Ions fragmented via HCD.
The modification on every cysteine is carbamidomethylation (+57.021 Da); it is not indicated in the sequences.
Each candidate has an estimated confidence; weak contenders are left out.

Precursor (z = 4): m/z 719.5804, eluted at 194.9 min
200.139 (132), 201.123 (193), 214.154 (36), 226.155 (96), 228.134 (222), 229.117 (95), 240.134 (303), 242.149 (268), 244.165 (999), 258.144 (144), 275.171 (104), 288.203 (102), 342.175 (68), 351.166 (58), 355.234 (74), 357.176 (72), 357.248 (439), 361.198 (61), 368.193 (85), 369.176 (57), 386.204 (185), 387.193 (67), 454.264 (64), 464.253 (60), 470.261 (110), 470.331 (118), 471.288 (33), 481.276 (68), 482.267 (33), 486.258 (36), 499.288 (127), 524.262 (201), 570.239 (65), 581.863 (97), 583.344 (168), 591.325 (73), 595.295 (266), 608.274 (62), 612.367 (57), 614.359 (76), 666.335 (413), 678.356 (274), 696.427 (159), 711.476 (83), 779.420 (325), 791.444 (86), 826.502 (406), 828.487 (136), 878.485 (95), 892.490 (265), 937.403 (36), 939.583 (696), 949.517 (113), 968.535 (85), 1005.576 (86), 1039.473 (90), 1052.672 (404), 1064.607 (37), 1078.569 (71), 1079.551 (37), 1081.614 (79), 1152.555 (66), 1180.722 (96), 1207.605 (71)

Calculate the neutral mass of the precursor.
The expression (m/z − 1.00728) × 4 evaluates to 2874.292 Da.

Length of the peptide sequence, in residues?
The peptide has 26 residues.

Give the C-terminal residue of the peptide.
Arginine, symbol R.

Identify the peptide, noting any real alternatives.
SLGEVACGYADGCLSQEEAVLAAYWR
Posterior probability: 0.99

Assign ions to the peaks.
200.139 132 ?
201.123 193 b2+
214.154 36 ?
226.155 96 ?
228.134 222 ?
229.117 95 ?
240.134 303 b3-H2O+
242.149 268 ?
244.165 999 ?
258.144 144 b3+
275.171 104 ?
288.203 102 ?
342.175 68 ?
351.166 58 ?
355.234 74 internal AVLA
357.176 72 internal GEVA
357.248 439 ?
361.198 61 y2+
368.193 85 ?
369.176 57 b4-H2O+
386.204 185 ?
387.193 67 b4+
454.264 64 ?
464.253 60 ?
470.261 110 ?
470.331 118 ?
471.288 33 ?
481.276 68 ?
482.267 33 ?
486.258 36 b5+
499.288 127 ?
524.262 201 y3+
570.239 65 ?
581.863 97 ?
583.344 168 ?
591.325 73 ?
595.295 266 y4+
608.274 62 ?
612.367 57 ?
614.359 76 ?
666.335 413 y5+
678.356 274 ?
696.427 159 ?
711.476 83 ?
779.420 325 y6+
791.444 86 ?
826.502 406 ?
828.487 136 ?
878.485 95 y7+
892.490 265 ?
937.403 36 b9+
939.583 696 ?
949.517 113 y8+
968.535 85 ?
1005.576 86 ?
1039.473 90 ?
1052.672 404 ?
1064.607 37 ?
1078.569 71 y9+
1079.551 37 ?
1081.614 79 ?
1152.555 66 ?
1180.722 96 ?
1207.605 71 y10+

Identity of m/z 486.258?
For m/z 486.258, the assignment is b5+: the first 5 residues (SLGEV), charge 1+.

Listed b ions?
b2, b3, b4, b5 and b9.

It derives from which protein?
Fatty acid synthase (FASN, P49327), residues 581 to 606.

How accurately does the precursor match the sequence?
Using the theoretical m/z of 719.5811, one obtains an error of -1.0 ppm.